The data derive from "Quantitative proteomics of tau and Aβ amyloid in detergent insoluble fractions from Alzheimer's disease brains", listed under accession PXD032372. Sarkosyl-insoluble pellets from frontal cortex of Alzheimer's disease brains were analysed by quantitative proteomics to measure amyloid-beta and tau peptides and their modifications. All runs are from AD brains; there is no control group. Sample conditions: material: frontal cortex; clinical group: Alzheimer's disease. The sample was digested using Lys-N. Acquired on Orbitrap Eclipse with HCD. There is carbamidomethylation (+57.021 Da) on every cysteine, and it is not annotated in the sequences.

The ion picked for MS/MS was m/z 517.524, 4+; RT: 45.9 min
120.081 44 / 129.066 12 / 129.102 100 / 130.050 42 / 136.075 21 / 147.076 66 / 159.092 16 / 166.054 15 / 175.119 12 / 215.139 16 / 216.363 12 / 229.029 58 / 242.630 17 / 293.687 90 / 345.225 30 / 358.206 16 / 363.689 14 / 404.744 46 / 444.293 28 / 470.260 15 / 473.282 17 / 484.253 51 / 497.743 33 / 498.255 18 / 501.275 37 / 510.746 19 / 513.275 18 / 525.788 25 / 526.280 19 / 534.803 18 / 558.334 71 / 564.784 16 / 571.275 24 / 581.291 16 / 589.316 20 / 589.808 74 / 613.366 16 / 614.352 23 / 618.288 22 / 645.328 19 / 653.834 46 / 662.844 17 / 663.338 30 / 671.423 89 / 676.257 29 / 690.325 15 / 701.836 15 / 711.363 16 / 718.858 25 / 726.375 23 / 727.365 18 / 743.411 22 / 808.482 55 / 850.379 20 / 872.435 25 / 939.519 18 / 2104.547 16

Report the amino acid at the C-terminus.
The residue is arginine (R).

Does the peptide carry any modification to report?
No reportable modification.

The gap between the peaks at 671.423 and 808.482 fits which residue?
The residue matching the gap of 137.059 is histidine (H), residue mass 137.059.

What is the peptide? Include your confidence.
1. KRSELEEQQMHLNVGLR [99%]

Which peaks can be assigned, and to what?
175.119: y1, 242.630: b4-NH3(2+), 345.225: y3, 363.689: b6-NH3(2+), 404.744: y7(2+), 444.293: y4, 470.260: y8(2+), 473.282: a4, 484.253: b4-NH3, 501.275: b4, 513.275: precursor-NH3(4+), 525.788: y9-NH3(2+), 558.334: y5, 564.784: b9(2+), 589.808: y10-NH3(2+), 614.352: b5, 653.834: y11-H2O(2+), 662.844: y11(2+), 671.423: y6, 690.325: b11-NH3(2+), 718.858: y12-NH3(2+), 726.375: b6-NH3, 727.365: y12(2+), 743.411: b6, 808.482: y7, 872.435: b7, 939.519: y8

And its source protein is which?
Cytoplasmic dynein 1 heavy chain 1 (DYNC1H1, Q14204), residues 3190 to 3206.